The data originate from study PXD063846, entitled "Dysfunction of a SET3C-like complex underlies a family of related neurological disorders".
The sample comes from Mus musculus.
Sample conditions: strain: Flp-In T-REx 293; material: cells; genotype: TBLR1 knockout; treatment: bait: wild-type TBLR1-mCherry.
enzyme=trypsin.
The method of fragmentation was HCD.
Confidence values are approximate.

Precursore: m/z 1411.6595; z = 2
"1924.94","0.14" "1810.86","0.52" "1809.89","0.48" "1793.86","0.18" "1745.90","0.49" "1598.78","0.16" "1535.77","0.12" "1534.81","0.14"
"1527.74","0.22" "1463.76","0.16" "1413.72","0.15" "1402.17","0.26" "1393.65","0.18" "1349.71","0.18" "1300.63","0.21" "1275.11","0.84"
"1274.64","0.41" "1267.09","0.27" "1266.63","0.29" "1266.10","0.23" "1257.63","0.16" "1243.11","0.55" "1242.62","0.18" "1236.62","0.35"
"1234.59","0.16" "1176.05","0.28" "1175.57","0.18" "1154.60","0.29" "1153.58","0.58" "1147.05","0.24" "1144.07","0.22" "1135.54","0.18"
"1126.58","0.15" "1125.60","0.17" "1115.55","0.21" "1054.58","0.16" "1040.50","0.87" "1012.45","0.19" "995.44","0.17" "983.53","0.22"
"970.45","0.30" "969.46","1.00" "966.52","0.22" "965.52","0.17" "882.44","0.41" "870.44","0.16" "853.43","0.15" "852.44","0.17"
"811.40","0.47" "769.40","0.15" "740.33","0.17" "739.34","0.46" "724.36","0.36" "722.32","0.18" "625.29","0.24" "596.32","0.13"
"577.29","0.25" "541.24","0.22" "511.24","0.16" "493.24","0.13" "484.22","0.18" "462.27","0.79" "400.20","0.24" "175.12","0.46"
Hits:
1) WSPTGPGTNNPN[Deamidated]ANLM[Oxidation]LASASFDSTVR, probability 0.85
2) WSPTGPGTNNPNANLM[Oxidation]LASASFDSTVR selected as M+1, probability 0.10
A deamidated peptide is hard to tell from a heavier isotope of the unmodified one.
Formula: C120H184N34O43S | Calculated monoisotopic mass: 2821.2977 Da | Precursor mass error: +2.4 ppm | Bonds covered: 16 of 26 | Protein: F-box-like/WD repeat-containing protein TBL1XR1 (Tbl1xr1, Q8BHJ5) | Location: 399-425 | Species: Mus musculus | Observed mass: 2821.304 Da
Fragment matches under the best match: {"175.12": "y1+", "462.27": "y4+", "484.22": "internal PGTNN", "577.29": "y5+", "724.36": "y6+", "811.40": "y7+", "882.44": "y8+", "969.46": "y9+", "1012.45": "b10+", "1040.50": "y10+", "1153.58": "y11+", "1176.05": "y23++", "1236.62": "y12-CH4SO+", "1266.10": "y25-H2O++", "1275.11": "y25++", "1300.63": "y12+", "1349.71": "y13-CH4SO+", "1413.72": "y13+", "1527.74": "y14+", "1598.78": "y15+", "1810.86": "y17+"}